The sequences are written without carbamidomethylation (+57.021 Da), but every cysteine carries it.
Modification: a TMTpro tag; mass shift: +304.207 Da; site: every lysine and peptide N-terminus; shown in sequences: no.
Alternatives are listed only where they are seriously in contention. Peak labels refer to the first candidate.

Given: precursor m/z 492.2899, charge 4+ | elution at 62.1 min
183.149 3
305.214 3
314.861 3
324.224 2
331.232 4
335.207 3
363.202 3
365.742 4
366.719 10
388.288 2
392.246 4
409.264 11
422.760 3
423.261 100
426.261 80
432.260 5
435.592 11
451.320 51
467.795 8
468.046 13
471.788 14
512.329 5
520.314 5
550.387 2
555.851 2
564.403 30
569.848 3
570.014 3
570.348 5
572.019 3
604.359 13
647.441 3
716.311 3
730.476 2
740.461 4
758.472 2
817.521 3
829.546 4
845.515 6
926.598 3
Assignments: tag ion at 305.21 | y3^2 at 331.23 | y4-H3PO4^2 at 365.74 | b4^2 at 366.72 | b5^2 at 423.26 | y1 at 451.32 | p-H3PO4^4 at 467.80 | p-H3PO4^4 13C at 468.05 | b6^2 at 471.79 | y7-H3PO4^2 at 512.33 | b7^2 at 520.31 | y2 at 564.40 | b8^2 at 569.85 | b8^2 13C at 570.35 | b9-H3PO4^2 at 604.36 | y4-H3PO4 at 730.48 | a5 at 817.52 | y5-H3PO4 at 829.55 | b5 at 845.52 | y6-H3PO4 at 926.60
Peptide: REAALPPVS[Phospho]PLK - 0.99
Modified residues: phosphorylation on S9 | Precursor mass error: -0.2 ppm | Intensity explained: 65% | Cleavages seen: 8 of 11 | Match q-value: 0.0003 | Species: Homo sapiens | Order not fixed by the main ion series: R1-A4

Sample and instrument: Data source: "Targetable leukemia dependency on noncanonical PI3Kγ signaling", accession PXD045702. Sample species: Homo sapiens. The study examines the dependency of acute leukemia cells on noncanonical PI3Kγ signaling, including PAK1 as a substrate, and the effects of the PI3Kγ inhibitor eganelisib. These runs are two injections of one TMTpro-18plex multiplexed phosphopeptide-enriched sample, so the conditions are mixed within each run. Conditions of this sample: extract: phosphopeptide enrichment (Fe-NTA). The enzyme used for digestion was trypsin. Acquisition details: instrument Orbitrap Fusion Lumos, fragmentation HCD.